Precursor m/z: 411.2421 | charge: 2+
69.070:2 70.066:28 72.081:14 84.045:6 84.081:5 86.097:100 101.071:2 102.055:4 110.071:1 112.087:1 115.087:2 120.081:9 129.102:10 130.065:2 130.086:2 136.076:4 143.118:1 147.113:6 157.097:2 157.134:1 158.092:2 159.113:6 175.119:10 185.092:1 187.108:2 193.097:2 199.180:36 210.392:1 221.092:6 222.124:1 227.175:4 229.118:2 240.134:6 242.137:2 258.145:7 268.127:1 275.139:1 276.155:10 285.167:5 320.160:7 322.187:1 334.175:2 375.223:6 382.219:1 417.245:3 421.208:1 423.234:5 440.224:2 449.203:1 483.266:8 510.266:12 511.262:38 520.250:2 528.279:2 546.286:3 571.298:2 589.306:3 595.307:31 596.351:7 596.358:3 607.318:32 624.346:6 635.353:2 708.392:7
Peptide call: LIGYVEK (prob. 0.99)
Precursor mass error: +0.2 ppm
Explained intensity: 55%
Bonds covered: 5 of 6
Protein's organism: Nitrososphaera viennensis
Fragment assignments: V immonium at 72.08 | E-H2O immonium at 84.05 | K-NH3 immonium at 84.08 | L/I immonium at 86.10 | E immonium at 102.06 | y1-H2O+ at 129.10 | y1-NH3+ at 130.09 | Y immonium at 136.08 | y1+ at 147.11 | int(GY-CO) at 193.10 | a2+ at 199.18 | int(GY) at 221.09 | b2+ at 227.18 | int(VE) at 229.12 | y2-H2O+ at 258.15 | y2+ at 276.16 | int(GYV) at 320.16 | int(IGY) at 334.18 | y3+ at 375.22 | int(GYVE) at 449.20 | y5+ at 595.31 | y6+ at 708.39

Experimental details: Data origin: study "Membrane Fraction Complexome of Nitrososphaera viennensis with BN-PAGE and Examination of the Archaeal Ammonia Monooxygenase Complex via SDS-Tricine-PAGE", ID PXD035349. The sample was sourced from Nitrososphaera viennensis EN76. Sample details: strain: EN76; material: membrane fraction; medium: freshwater medium with ammonium chloride and pyruvate; setting: continuous bioreactor culture; extract: n-dodecyl-beta-D-maltoside solubilised membrane proteins, gel bands. Protein digestion was performed with trypsin. Instrument: Q Exactive HF. Where isotope peaks gave a fragment's charge, it was converted to its singly charged m/z.